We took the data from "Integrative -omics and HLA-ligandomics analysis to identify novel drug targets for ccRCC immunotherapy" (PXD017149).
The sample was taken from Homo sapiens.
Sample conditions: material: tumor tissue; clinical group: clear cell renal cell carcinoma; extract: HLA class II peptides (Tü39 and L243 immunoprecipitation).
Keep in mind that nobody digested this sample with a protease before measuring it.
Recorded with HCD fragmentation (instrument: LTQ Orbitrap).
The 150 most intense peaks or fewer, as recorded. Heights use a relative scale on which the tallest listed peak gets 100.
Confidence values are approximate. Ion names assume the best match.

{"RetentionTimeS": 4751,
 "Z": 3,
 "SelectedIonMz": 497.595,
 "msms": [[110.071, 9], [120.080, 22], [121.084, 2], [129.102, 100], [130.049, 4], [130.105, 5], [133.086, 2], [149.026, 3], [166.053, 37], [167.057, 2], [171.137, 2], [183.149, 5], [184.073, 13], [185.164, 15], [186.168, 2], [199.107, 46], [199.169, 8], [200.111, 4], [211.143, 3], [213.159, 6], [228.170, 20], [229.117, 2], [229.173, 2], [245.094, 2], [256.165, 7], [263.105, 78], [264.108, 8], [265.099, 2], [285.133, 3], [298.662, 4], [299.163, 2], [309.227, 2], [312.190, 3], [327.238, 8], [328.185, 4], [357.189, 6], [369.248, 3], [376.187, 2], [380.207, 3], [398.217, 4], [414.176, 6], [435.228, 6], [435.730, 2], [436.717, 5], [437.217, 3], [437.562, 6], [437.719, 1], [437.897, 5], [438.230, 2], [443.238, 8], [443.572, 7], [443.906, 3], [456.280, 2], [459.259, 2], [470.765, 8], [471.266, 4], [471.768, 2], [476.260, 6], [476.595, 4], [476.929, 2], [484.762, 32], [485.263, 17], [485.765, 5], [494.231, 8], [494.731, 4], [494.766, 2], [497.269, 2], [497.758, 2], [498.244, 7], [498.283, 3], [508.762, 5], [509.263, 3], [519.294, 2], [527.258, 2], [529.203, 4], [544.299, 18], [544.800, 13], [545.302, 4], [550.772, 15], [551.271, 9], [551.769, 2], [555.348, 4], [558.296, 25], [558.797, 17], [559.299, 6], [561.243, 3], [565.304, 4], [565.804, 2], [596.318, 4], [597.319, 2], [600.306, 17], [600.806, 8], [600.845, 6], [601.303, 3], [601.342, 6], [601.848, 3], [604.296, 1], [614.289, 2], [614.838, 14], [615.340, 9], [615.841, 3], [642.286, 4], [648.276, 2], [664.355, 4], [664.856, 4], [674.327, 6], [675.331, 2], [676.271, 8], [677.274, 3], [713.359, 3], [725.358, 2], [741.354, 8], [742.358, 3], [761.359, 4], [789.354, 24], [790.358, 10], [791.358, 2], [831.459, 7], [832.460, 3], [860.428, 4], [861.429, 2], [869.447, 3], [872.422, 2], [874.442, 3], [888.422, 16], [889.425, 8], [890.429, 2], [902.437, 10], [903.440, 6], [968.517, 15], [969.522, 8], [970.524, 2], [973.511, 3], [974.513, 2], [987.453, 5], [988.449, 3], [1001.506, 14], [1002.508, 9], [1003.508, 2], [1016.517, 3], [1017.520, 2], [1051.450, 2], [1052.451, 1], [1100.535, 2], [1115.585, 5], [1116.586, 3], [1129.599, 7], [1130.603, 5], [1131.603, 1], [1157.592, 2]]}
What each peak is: y(2) (263.105), y(2)-CH4SO (199.107), y(1) (166.053), b(8)^2 (484.762), b(9)^2 (558.296), y(6) (789.354), imm. F (120.080), b(2) (228.170), b(8)^2 isotope (485.263), b(9)^2 isotope (558.797), b(8) (968.517), b(10)^2 (614.838), y(6) isotope (790.358), b(10)^2 isotope (615.340), imm. H (110.071), b(8) isotope (969.522), y(2) isotope (264.108), b(3) (327.238), b(7) (831.459), parent-CH4SO^3 (476.260), int(FEH) (414.176), b(9)^2 2nd isotope (559.299), b(8)^2 2nd isotope (485.765), y(8)-CH4SO (987.453), b(9) (1115.585), parent-CH4SO^3 isotope (476.595), b(5) (555.348), int(HFL) (398.217), int(VLD) (328.185), y(5)-CH4SO (596.318), y(2)-CH4SO isotope (200.111), int(DFEH) (529.203), b(7) isotope (832.460), b(10)^2 2nd isotope (615.841), b(2)-NH3 (211.143), y(8)-CH4SO isotope (988.449), int(FEHF) (561.243), b(9) isotope (1116.586), y(3)-CH4SO (312.190), b(3)-H2O (309.227), int(EHFL) (527.258), y(4)-CH4SO (459.259), y(8) (1051.450), b(2) isotope (229.173), b(8) 2nd isotope (970.524), parent-CH4SO^3 2nd isotope (476.929), int(KVLD) (456.280), y(7)-CH4SO (872.422), y(6) 2nd isotope (791.358), y(3) (376.187), imm. F isotope (121.084), y(9)-CH4SO (1100.535), y(5)-CH4SO isotope (597.319), y(2)-H2O (245.094), y(1) isotope (167.057), y(6)-CH4SO (725.358), y(8) isotope (1052.451)
Peptide call: VKVLDFEHFLPM(+15.99)
Confidence: 0.99
Mods: oxidation on M12 | Elemental formula: C71H107N15O18S | Backbone bonds with an ion: 10 of 11 | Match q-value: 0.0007 | Protein: Myosin light polypeptide 6 (MYL6, P60660) | Species: Homo sapiens | Stretches of unproven order: V1-K2